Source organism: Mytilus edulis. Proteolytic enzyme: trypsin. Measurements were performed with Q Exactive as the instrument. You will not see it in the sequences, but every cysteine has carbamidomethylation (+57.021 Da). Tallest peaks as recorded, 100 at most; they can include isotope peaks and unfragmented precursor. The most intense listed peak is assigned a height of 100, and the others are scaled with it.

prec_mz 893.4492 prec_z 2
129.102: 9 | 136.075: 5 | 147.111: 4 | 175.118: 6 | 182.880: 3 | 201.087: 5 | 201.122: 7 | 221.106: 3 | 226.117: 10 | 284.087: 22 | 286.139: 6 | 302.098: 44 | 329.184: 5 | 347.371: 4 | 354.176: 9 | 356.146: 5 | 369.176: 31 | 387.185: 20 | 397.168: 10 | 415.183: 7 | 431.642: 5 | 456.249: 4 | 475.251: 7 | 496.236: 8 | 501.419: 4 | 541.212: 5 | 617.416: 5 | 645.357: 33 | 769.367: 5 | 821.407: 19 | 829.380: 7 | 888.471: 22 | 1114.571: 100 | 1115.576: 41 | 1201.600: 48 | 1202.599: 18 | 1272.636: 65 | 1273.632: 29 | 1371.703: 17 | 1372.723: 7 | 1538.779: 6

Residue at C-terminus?
Lysine, i.e. K.

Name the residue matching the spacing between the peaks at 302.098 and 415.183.
They sit 113.085 apart, and that matches leucine or isoleucine (L/I) (residue mass 113.084).

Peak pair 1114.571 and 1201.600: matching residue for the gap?
The gap amounts to 87.029; the matching residue is serine (S) at residue mass 87.032.

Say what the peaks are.
129.102 is y1-H2O+ | 147.111 is y1+ | 201.122 is y2-NH3+ | 284.087 is b3-H2O+ | 286.139 is internal GDI | 302.098 is b3+ | 329.184 is y3-NH3+ | 387.185 is a4+ | 397.168 is b4-H2O+ | 415.183 is b4+ | 475.251 is y4+ | 496.236 is b5-H2O+ | 645.357 is y6+ | 769.367 is b8+ | 888.471 is y9+ | 1114.571 is y11+ | 1115.576 is y11+ iso1 | 1201.600 is y12+ | 1202.599 is y12+ iso1 | 1272.636 is y13+ | 1273.632 is y13+ iso1 | 1371.703 is y14+

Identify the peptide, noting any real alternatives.
EGDIVASPESGVGLEQAK
Match probability: 99%
Not ruled out: none close